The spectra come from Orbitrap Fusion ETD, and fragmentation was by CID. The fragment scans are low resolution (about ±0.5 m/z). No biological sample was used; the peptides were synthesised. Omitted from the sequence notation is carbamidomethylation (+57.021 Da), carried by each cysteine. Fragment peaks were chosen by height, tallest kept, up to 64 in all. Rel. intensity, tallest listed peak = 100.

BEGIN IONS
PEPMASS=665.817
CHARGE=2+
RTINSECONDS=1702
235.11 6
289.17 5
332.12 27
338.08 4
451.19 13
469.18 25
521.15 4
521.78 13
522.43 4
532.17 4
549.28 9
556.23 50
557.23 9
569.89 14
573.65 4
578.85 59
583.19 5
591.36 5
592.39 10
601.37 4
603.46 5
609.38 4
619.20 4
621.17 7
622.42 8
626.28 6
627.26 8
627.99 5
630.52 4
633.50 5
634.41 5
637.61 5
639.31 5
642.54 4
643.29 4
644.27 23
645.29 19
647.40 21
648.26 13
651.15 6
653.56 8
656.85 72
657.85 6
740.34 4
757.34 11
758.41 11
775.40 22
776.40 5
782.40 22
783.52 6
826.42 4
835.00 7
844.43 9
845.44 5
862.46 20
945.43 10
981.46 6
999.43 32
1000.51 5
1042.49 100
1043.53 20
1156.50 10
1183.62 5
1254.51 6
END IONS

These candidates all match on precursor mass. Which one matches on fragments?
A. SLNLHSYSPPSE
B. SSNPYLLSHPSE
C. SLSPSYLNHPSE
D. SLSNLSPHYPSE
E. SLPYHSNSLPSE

Result: B, SSNPYLLSHPSE. Compare the matched b and y ions: 6 for A, 18 for B, 11 for C, 8 for D and 7 for E.

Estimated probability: 99%
What each peak is: y2 (235.11) | b3 (289.17) | y3 (332.12) | y4-H2O (451.19) | y4 (469.18) | a5 (521.15) | y9++ (521.78) | b5-NH3 (532.17) | b5 (549.28) | y5 (556.23) | y5 isotope (557.23) | y10-H2O++ (569.89) | y10++ (578.85) | b11++ (592.39) | y11++ (622.42) | b6-H2O (644.27) | precursor-H2O++ (656.85) | b7-H2O (757.34) | b7 (775.40) | b7 isotope (776.40) | y7 (782.40) | y7 isotope (783.52) | b8-H2O (844.43) | b8 (862.46) | y8 (945.43) | b9-H2O (981.46) | b9 (999.43) | b9 isotope (1000.51) | y9 (1042.49) | y9 isotope (1043.53) | y10 (1156.50) | b11 (1183.62)